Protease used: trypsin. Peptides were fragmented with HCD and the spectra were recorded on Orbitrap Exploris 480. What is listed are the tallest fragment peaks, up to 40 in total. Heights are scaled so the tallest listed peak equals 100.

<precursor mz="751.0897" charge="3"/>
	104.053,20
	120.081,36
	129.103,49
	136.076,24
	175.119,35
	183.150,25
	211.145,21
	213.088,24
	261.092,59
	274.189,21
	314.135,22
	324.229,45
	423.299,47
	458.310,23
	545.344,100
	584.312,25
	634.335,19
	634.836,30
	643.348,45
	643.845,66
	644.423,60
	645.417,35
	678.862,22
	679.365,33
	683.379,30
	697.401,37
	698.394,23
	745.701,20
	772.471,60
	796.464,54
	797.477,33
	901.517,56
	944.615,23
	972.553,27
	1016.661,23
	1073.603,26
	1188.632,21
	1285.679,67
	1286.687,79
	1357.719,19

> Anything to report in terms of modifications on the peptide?
No modifications to list.

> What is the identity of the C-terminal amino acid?
R = arginine.

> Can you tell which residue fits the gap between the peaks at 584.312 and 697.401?
It works out to 113.089, which fits leucine or isoleucine (L/I) (residue mass 113.084).

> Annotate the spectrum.
y1+ 175.119 | y2+ 274.189 | y4+ 458.310 | y5+ 545.344 | y7+ 772.471 | y8+ 901.517 | y9+ 972.553 | y10+ 1073.603 | y11+ 1188.632 | y12+ 1285.679 | y12++ 643.348 | y13++ 678.862 | b2+ 261.092 | b5+ 584.312 | b6+ 697.401 | b7+ 796.464 | y12-H2O++ 634.335 | y12-NH3++ 634.836 | internal LP-CO 183.150 | internal LP 211.145 | internal PD 213.088 | internal PDT 314.135 | internal LPI 324.229 | internal PILV 423.299 | immonium M 104.053 | y12++ isotope 643.845 | y13++ isotope 679.365 | y12+ isotope 1286.687

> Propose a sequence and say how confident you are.
MELPILVVAPDTAEQVSAIVR, probability 99%

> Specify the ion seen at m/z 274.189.
That's y2+ at m/z 274.189, in other words the last 2 residues (VR), charge 1+.